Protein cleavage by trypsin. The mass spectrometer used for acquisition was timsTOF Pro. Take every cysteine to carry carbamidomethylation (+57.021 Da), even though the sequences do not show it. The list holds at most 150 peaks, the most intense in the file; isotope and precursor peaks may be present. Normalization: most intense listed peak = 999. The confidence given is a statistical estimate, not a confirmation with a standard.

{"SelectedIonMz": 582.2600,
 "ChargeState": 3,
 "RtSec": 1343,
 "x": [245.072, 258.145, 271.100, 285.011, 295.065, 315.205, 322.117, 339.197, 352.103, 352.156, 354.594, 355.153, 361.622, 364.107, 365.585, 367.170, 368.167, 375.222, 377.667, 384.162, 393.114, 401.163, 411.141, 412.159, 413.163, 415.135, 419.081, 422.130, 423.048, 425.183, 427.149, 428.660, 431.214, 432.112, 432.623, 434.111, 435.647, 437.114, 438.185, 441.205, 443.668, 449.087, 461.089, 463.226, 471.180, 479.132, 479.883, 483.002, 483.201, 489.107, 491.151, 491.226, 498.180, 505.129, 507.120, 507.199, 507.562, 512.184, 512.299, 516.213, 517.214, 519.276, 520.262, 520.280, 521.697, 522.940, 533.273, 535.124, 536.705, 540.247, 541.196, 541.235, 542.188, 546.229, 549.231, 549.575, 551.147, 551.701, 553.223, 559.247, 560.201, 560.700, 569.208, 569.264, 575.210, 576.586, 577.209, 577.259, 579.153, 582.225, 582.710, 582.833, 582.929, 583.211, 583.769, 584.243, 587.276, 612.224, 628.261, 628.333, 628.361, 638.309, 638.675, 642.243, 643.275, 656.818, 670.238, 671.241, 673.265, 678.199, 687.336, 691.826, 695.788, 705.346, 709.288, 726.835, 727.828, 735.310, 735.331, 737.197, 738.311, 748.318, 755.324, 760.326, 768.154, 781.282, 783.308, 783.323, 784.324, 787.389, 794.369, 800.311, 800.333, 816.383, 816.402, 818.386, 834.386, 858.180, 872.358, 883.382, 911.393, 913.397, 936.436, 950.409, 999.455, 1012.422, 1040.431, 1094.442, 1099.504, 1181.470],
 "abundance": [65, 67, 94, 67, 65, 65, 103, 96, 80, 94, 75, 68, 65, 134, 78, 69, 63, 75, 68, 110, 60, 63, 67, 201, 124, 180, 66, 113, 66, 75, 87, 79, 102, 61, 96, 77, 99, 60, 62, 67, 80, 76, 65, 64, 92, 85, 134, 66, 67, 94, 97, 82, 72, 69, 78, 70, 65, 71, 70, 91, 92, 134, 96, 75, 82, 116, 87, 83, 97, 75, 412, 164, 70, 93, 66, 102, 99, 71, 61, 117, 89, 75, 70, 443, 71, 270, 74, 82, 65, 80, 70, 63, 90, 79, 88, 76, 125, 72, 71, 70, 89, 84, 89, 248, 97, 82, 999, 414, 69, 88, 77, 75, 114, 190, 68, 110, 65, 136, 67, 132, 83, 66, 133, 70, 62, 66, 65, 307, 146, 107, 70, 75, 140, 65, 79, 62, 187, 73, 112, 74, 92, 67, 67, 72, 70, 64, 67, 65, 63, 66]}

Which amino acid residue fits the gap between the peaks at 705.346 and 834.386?
A difference of 129.040 is observed; it matches glutamate (E), residue mass 129.043.

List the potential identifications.
[Gln->pyro-Glu]-QYHEELQEWKDEK - near certain

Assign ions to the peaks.
258.145 = y2-H2O; 271.100 = b4(2+); 384.162 = a3; 412.159 = b3; 519.276 = y4; 520.280 = y4 M+1; 541.196 = b4; 559.247 = internal EWKD; 576.586 = prec-NH3(3+); 642.243 = a5; 670.238 = b5; 671.241 = b5 M+1; 687.336 = y5-H2O; 705.346 = y5; 726.835 = y11-H2O(2+); 735.310 = b11(2+); 755.324 = a6; 783.323 = b6; 784.324 = b6 M+1; 816.383 = y6-H2O; 834.386 = y6; 883.382 = a7; 911.393 = b7; 1012.422 = a8; 1040.431 = b8

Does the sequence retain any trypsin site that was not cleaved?
1 missed, following K10.

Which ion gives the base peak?
m/z 670.238 is assigned as b5, that is, the first 5 residues (QYHEE), charge 1+.

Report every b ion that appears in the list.
b3, b4, b5, b6, b7, b8 and b11.

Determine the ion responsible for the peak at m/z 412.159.
What appears at m/z 412.159 is b3, namely the first 3 residues (QYH), charge 1+.